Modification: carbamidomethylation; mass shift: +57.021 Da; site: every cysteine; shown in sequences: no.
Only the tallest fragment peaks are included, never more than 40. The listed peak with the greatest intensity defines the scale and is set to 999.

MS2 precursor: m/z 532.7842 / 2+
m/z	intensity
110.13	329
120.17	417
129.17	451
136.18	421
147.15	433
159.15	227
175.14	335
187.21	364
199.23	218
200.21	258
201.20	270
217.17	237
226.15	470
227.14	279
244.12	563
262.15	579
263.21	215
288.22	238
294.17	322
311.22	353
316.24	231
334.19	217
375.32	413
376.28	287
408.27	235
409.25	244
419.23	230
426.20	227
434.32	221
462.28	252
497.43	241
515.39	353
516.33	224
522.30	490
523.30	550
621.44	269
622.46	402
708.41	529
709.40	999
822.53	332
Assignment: ENISVFLDK - 0.99
Calculated monoisotopic mass: 1063.5550 Da; Bonds covered: 7 of 8; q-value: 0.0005; Protein match: Uncharacterized protein (SPN3US_0134, G5DEM7); Protein positions: 106-114; Taxon: Salmonella phage; Precursor neutral mass: 1063.554 Da
Identified fragments: 120.17 (imm F); 129.17 (y1-H2O); 147.15 (y1); 226.15 (b2-H2O); 244.12 (b2); 262.15 (y2); 311.22 (y5++); 375.32 (y3); 426.20 (b4-H2O); 522.30 (y4); 621.44 (y5); 708.41 (y6)

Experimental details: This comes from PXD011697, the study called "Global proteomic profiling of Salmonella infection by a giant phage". Species: Salmonella phage SPN3US. Sample conditions: material: cells; medium: M9CA medium with glucose. For digestion, trypsin was used. For these measurements the instrument was Orbitrap Fusion Lumos. Fragment tolerance: 0.5 m/z.